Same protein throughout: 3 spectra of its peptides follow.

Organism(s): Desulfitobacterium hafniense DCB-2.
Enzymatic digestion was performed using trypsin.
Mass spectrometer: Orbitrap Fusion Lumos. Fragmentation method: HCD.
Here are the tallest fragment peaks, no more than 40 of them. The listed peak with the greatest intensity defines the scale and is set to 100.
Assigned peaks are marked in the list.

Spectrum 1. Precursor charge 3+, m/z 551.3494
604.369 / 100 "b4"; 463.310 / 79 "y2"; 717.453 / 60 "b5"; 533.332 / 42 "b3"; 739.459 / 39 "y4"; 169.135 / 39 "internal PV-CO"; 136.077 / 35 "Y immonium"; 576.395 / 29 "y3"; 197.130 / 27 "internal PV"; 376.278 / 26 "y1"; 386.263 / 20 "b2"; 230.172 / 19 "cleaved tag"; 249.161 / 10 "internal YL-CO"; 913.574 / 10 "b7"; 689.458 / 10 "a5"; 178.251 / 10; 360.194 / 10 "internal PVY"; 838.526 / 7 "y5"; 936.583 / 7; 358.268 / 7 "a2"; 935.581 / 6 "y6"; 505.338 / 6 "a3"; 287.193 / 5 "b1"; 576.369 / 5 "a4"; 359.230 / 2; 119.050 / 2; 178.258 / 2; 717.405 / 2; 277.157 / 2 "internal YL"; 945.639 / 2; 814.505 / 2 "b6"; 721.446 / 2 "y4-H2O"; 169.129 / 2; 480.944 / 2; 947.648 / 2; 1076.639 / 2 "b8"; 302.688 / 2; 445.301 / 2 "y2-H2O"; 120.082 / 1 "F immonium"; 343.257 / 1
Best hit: (+229.16)-GVFAIPVYLSK(+229.16), probability 99%

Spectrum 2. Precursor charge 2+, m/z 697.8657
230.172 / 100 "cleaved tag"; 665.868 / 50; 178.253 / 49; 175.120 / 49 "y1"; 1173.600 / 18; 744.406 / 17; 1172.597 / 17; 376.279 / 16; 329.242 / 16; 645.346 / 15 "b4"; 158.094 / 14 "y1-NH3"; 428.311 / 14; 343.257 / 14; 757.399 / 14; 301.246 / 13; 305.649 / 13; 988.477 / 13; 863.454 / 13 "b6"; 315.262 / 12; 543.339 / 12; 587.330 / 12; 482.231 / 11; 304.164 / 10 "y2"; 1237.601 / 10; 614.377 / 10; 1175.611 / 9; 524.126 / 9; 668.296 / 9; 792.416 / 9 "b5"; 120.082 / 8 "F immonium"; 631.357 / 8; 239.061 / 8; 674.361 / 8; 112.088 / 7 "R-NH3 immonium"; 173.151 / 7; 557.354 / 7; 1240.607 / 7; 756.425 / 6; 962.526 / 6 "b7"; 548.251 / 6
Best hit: (+229.16)-TGQEFAVEER, probability 99%

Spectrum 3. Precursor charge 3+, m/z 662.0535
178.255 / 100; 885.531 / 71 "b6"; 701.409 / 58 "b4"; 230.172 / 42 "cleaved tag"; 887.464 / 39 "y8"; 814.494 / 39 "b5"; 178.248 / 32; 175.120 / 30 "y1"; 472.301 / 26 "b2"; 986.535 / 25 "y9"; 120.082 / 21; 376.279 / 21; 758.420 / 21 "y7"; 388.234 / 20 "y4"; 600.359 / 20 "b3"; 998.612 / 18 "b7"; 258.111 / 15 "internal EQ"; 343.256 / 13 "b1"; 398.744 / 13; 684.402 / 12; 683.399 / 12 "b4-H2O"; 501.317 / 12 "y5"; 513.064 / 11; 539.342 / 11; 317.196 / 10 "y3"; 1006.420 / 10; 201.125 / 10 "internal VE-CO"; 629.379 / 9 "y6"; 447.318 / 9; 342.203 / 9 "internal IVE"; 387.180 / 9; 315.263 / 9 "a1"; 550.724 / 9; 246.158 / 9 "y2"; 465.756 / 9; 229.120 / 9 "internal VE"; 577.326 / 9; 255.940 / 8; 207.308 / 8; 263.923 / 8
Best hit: (+229.16)-LEQTLAIVEEQLAAAR, probability 99%

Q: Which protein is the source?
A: Helicase (Dhaf_1963, B8FR88).

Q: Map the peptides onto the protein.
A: LEQTLAIVEEQLAAAR (10-25), TGQEFAVEER (425-434), GVFAIPVYLSK (689-699).

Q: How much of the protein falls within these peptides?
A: Residue count: 37 covered of 748 total (5%).